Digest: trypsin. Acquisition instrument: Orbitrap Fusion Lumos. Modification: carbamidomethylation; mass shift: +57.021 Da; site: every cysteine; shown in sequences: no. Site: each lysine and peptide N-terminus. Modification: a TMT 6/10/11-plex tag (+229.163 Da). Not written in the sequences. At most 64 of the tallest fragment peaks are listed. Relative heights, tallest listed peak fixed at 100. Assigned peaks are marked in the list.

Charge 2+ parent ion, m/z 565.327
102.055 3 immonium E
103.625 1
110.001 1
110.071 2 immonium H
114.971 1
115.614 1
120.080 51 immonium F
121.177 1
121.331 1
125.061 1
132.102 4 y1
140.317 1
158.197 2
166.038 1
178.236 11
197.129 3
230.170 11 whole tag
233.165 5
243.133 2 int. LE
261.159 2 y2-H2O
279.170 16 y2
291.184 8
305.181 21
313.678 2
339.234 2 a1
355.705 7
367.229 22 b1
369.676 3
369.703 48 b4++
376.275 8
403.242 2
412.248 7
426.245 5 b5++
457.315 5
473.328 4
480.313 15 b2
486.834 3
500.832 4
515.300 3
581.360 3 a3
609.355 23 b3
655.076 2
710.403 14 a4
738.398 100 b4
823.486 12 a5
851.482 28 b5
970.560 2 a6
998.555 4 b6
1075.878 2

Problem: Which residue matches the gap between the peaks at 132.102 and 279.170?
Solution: A difference of 147.068 is observed; it matches phenylalanine (F), residue mass 147.068.

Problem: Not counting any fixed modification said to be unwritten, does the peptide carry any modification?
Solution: The answer is no.

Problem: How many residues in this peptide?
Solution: It has 7 residues.

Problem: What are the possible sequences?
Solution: HLEEIFL, probability 99%

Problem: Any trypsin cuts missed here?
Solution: Zero.

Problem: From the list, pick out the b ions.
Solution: b1, b2, b3, b4, b5 and b6.

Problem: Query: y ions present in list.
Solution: y1 and y2.

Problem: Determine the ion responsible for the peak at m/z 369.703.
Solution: m/z 369.703 represents b4++, namely the first 4 residues (HLEE), charge 2+.